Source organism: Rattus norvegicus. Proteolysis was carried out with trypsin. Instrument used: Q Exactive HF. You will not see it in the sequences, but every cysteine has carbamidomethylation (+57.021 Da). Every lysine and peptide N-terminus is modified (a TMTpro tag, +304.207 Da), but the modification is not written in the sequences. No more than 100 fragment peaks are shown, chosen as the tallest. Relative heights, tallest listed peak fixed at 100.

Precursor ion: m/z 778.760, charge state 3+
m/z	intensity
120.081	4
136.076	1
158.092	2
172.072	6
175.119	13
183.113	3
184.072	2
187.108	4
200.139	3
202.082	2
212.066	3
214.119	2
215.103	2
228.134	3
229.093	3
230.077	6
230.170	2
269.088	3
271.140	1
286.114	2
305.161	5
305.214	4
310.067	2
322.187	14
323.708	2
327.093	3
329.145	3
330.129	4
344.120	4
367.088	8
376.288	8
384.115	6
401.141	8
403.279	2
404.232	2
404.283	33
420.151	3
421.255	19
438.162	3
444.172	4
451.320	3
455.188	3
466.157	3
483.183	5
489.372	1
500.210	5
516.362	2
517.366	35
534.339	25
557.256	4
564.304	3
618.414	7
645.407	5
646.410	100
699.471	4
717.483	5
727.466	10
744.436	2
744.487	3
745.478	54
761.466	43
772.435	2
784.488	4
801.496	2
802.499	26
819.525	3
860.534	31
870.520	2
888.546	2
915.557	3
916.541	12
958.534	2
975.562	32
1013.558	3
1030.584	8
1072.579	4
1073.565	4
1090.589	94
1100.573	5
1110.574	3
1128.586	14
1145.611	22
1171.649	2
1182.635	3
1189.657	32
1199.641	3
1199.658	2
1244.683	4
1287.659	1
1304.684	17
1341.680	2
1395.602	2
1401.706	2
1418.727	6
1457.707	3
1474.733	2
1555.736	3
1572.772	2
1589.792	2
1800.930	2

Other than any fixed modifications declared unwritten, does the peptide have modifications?
No, none to report.

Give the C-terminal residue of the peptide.
Arginine [R].

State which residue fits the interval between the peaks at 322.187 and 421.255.
Observed difference: 99.068. Matching residue: valine (V). Residue mass: 99.068.

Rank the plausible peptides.
VIEVGNNDVDDVNIIVFR - 99%

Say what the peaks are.
646.41 [b3], 1090.59 [y9], 745.48 [b4], 761.47 [y6], 517.37 [b2], 404.28 [b1], 1189.66 [y10], 975.56 [y8], 860.53 [y7], 802.50 [b5], 534.34 [y4], 1145.61 [b8], 421.26 [y3], 1304.68 [y11], 322.19 [y2], 1128.59 [b8-NH3], 175.12 [y1], 916.54 [b6], 727.47 [b4-H2O], 1030.58 [b7], 401.14 [int GNND], 376.29 [a1], 618.41 [a3], 1418.73 [y12], 172.07 [int GN], 230.08 [int ND], 717.48 [a4], 305.16 [y2-NH3], 330.13 [int DVD], 344.12 [int NND], 187.11 [int DV-CO], 444.17 [int NDVD], 784.49 [b5-H2O], 120.08 [immonium F], 1073.57 [y9-NH3], 1072.58 [y9-H2O], 305.21 [whole tag], 1244.68 [b9], 228.13 [int NI], 1013.56 [b7-NH3], 329.15 [int NDV], 229.09 [int NN], 1457.71 [b11-NH3], 200.14 [int NI-CO], 1474.73 [b11], 215.10 [int DV], 1589.79 [y14], 888.55 [a6], 1800.93 [b14], 214.12 [int VN], 404.23 [y3-NH3], 1572.77 [y14-NH3], 158.09 [y1-NH3], 1401.71 [y12-NH3], 202.08 [int ND-CO], 744.44 [y6-NH3], 1171.65 [y10-H2O], 286.11 [int GNN], 958.53 [y8-NH3], 271.14 [int VGN], 1287.66 [y11-NH3], 489.37 [a2]

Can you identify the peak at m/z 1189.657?
The peak at m/z 1189.657 belongs to y10, i.e. the last 10 residues (VDDVNIIVFR), charge 1+.

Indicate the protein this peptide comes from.
Nodal modulator 1 (Nomo1, D3ZSA9), residues 1027 to 1044.

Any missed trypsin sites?
Count: 0.